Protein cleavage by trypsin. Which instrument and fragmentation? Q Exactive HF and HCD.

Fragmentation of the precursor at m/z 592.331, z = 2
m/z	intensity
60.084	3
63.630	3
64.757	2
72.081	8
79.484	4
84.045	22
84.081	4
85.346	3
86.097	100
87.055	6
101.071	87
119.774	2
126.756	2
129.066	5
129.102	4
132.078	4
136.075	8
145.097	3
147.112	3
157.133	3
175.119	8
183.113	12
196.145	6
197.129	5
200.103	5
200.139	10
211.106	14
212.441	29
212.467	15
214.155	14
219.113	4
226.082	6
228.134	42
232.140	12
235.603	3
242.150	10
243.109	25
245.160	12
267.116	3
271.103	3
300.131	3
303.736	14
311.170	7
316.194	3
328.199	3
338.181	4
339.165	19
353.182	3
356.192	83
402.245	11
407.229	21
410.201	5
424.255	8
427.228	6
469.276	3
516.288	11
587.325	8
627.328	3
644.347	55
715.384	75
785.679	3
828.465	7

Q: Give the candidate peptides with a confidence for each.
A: LNQIAGANGIGR (almost certain, 99%)

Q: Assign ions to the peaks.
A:
84.05: imm Q-NH3
86.10: imm L/I
87.06: imm N
101.07: imm Q
129.07: int(AG)
175.12: y1
200.10: int(AGA)
200.14: a2
211.11: b2-NH3
214.16: int(QI-CO)
228.13: b2
232.14: y2
242.15: int(QI)
243.11: int(NQ)
300.13: int(GANG)
328.20: a3
338.18: b3-H2O
339.17: b3-NH3
356.19: b3
402.25: y4
427.23: int(NQIA)
469.28: b4
516.29: y5
587.33: y6
644.35: y7
715.38: y8
828.47: y9